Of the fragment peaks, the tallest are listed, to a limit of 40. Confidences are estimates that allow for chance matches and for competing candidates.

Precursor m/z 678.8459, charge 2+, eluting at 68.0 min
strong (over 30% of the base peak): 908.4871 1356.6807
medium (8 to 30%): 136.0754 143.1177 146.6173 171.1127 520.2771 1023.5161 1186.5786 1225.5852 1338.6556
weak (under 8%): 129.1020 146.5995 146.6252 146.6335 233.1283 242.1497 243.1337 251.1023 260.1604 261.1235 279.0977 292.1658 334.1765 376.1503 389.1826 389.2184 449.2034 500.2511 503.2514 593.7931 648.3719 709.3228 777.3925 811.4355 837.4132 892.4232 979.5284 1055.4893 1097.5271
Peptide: AVYDPYKPYQL
Certainty: high
Modifications: none
Mass error: +0.8 ppm
Intensity explained: 88%
From protein: Conserved oligomeric Golgi complex subunit 7 (COG7, P83436)
Location: 350-360
Protein's organism: Homo sapiens
Neutral mass: 1355.677 Da
Fragment assignments: 260.1604 y2 +QL; 520.2771 y4 +PY; 648.3719 y5 +K; 811.4355 y6 +Y; 908.4871 y7 +P; 1023.5161 y8 +D; 1186.5786 y9 +Y; 593.7931 y9++; 171.1127 b2 +AV; 334.1765 b3 +Y; 449.2034 b4 +D; 709.3228 b6 +PY; 837.4132 b7 +K; 1097.5271 b9 +PY; 1225.5852 b10 +Q; 242.1497 y2-H2O; 243.1337 y2-NH3; 503.2514 y4-NH3; 143.1177 a2; 1356.6807 parent; 233.1283 internal-PY-CO; 251.1023 internal-YD-CO; 261.1235 internal-PY; 279.0977 internal-YD; 292.1658 internal-YK; 376.1503 internal-YDP; 389.1826 internal-PYQ; 389.2184 internal-PYK; 777.3925 internal-PYKPYQ; 136.0754 immonium Y

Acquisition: The material is from Homo sapiens. Sample details: run type: fraction series; strain: SK-N-MC expressing HLA-A*02:01; material: cells; health: Ewing sarcoma; treatment: untreated; extract: HLA class I peptides (bb7.2 immunoprecipitation); fraction: 2. Digestion: none; peptides measured without protease treatment. Measurements were performed with Orbitrap Fusion as the instrument.